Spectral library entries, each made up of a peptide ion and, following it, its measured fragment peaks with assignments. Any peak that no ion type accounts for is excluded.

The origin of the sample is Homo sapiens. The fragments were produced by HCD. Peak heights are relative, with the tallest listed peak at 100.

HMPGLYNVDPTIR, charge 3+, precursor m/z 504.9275
110.072 [25](imm. H) 136.076 [68](imm. Y) 155.082 [4](internal PG)
175.120 [14](y1) 186.124 [5](y3-18^2) 214.119 [4](internal NV)
241.112 [3](a2) 243.656 [3](y4^2) 268.166 [3](internal PGL)
269.107 [26](b2) 278.114 [9](internal YN) 389.252 [6](y3)
423.182 [7](b4) 468.294 [5](y4-18) 469.279 [5](y4-17)
486.305 [100](y4) 508.272 [4](a5) 536.267 [41](b5)
545.274 [6](internal PGLYN) 601.333 [29](y5) 699.331 [17](b6)
700.402 [7](y6) 813.374 [20](b7) 814.445 [9](y7)
Confidence: 99%

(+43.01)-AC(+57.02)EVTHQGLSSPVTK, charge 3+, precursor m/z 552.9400
110.071 [44](imm. H) 115.050 [57](b1) 129.102 [71](y1-18)
130.086 [37](y1-17) 133.043 [100](imm. C(cam)) 147.113 [50](y1)
157.097 [31](internal SP-28) 185.092 [26](internal SP) 201.123 [22](internal VT)
239.114 [35](internal TH) 248.160 [87](y2) 275.081 [30](b2)
290.079 [32](internal C(+57.02)E) 444.281 [48](y4) 527.289 [43](y10^2)
577.812 [33](y11^2) 618.345 [66](y6) 627.341 [40](y12^2)
682.860 [31](y13-18^2) 691.870 [48](y13^2) 771.885 [38](y14^2)
788.451 [64](y8) 899.484 [21](y9-17) 916.508 [31](y9)
Confidence: 99%